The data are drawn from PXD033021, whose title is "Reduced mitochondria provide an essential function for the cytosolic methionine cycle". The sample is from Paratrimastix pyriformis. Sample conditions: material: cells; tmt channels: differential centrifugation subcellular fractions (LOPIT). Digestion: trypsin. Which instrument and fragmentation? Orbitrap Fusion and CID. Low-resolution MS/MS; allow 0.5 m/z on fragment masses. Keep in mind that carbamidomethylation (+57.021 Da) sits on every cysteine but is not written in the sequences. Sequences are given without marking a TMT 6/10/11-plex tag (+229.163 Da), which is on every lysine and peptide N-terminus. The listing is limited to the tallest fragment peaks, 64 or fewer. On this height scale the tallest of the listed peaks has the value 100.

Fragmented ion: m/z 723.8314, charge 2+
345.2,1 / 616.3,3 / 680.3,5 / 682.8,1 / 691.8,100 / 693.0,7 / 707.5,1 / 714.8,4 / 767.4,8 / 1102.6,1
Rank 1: DCFDTSVAM(+15.99)R
Assignment confidence: 60%
Observed mass: 1445.648 Da
Interpreted peaks:
- 767.4: b4
- 680.3: y6
- 714.8: p-H2O++
- 345.2: b1